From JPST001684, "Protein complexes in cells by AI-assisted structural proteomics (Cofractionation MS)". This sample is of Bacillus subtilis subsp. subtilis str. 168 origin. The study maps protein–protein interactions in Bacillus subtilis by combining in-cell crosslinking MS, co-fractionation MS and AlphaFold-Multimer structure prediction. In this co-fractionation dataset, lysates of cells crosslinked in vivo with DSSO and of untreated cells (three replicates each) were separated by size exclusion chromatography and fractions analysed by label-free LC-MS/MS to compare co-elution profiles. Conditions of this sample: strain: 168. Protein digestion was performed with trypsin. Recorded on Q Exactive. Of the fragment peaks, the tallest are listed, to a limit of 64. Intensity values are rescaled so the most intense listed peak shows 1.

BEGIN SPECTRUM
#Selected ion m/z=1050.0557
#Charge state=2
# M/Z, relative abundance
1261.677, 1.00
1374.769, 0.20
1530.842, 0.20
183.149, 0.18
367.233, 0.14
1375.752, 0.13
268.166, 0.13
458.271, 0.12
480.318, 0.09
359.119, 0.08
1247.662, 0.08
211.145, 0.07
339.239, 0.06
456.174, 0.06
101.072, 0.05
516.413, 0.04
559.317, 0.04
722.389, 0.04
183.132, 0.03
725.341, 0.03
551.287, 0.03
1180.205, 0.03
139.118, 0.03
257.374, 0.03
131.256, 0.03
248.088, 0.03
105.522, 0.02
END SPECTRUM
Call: not identified